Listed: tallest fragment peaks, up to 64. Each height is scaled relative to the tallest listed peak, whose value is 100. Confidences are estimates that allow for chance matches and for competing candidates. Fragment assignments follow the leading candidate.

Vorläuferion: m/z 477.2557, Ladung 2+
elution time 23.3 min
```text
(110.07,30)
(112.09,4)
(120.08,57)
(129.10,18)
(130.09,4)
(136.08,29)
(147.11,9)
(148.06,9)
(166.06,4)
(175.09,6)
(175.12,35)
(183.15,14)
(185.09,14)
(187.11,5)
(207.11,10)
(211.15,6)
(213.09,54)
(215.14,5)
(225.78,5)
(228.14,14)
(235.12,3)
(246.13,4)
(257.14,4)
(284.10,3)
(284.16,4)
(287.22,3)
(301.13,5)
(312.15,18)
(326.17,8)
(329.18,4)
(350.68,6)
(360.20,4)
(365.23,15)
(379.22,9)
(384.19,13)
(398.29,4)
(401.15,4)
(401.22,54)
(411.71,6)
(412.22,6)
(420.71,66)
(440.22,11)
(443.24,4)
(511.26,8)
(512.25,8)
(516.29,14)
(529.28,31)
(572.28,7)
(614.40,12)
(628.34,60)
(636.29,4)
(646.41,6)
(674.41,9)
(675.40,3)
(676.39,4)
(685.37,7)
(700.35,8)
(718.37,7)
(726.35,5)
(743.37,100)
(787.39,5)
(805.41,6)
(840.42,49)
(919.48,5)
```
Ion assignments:
y1 175.12
y3 401.22
y4 529.28
y5 628.34
y6 743.37
y7 840.42
y7²⁺ 420.71
b2 211.15
b3 326.17
y3-NH3 384.19
y4-H2O 511.26
y6-NH3 726.35
y7-H2O²⁺ 411.71
a2 183.15
PD-CO internal 185.09
PD internal 213.09
VQ internal 228.14
PDV internal 312.15
PDVQ internal 440.22
imm(R-NH3) 112.09
y7-H2O²⁺+i 412.22
Sequence: LPDVQPER
Match confidence: near certain, 99%
Modified residues: none
Precursor mass error: -1.0 ppm
Matched intensity: 61%
Cleavages seen: 6 of 7
Order not shown by the fragments: P6-E7

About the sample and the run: Peptides were produced with trypsin as the protease. The technique used to fragment the peptides was HCD.